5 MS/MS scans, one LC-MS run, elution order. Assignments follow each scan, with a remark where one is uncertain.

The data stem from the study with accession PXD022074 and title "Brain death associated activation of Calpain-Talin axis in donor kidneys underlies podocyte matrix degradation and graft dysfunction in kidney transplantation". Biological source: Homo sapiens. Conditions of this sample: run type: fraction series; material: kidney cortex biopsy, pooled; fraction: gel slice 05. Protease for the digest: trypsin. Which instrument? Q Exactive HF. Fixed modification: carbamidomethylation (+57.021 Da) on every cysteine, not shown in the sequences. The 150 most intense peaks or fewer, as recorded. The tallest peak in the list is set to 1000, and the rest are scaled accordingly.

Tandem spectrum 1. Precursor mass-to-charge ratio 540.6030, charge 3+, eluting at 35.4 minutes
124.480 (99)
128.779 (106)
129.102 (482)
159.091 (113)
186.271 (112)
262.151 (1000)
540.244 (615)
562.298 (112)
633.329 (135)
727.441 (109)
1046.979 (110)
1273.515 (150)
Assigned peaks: 262.151: y2, 562.298: y5, 633.329: y6
Best match: VKSMTSAHGSASVNSR via the M+1 peak, probability 55%; or WAPNENKFAVGSGSR, probability 15%; or another sequence or form, probability 30%
More than one sequence is compatible with the scan.

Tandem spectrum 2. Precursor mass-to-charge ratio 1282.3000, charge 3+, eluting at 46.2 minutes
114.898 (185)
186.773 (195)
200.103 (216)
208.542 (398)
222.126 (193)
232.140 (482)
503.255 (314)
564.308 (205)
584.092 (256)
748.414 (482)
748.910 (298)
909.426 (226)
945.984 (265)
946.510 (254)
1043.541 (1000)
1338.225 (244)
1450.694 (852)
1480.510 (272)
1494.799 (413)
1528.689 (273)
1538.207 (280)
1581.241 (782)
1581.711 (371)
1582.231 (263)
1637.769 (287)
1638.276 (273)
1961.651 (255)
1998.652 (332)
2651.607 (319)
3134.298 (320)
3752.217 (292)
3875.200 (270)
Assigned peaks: 200.103: b3, 232.140: y2, 503.255: y5, 946.510: y9, 1043.541: y10, 1450.694: y29²⁺, 1494.799: y14, 1581.241: y32²⁺, 1637.769: y33²⁺, 1638.276: y33²⁺ iso1
Best match: GAAAADLLSSSPESQHGGTQSPGGGQ[Deamidated]PLLQPTKVDAAEGR via the M+1 peak, probability 35%; or GAAAADLLSSSPESQHGGTQSPGGGQPLLQ[Deamidated]PTKVDAAEGR via the M+1 peak, probability 10%; or GAAAADLLSSSPESQ[Deamidated]HGGTQSPGGGQPLLQPTKVDAAEGR via the M+1 peak, probability 5%; or GAAAADLLSSSPESQHGGTQ[Deamidated]SPGGGQPLLQPTKVDAAEGR via the M+1 peak, probability 5%; or another sequence or form, probability 45%

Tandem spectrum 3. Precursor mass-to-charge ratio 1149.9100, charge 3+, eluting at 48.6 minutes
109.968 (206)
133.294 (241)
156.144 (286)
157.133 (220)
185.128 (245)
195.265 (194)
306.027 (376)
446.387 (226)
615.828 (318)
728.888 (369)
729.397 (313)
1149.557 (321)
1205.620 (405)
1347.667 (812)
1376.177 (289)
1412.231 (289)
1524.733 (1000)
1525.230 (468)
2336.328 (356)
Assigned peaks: nothing assigned
Best match: no confident match

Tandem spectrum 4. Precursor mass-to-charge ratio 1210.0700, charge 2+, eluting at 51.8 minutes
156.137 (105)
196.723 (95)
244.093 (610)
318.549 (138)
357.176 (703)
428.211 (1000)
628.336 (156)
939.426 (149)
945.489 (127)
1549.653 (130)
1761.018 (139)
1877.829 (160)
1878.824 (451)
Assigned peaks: 244.093: b2, 357.176: b3, 428.211: b4, 939.426: y17²⁺, 1877.829: y17, 1878.824: y17 iso1
Best match: DQIAIPEDTPENTETASVCTKV via the M+1 peak, probability 55%; or another sequence or form, probability 45%

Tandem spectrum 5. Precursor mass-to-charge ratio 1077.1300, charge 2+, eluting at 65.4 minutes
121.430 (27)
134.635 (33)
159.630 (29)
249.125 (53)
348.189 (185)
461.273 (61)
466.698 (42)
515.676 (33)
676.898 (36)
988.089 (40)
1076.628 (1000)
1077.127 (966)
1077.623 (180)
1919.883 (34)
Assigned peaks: 249.125: b2, 348.189: b3, 461.273: b4, 676.898: y12²⁺, 1076.628: precursor²⁺, 1077.127: precursor²⁺ iso1, 1077.623: precursor²⁺ iso2
Best match: TFVIIPELVLPNREVASVR via the M+1 peak, probability 55%; or another sequence or form, probability 45%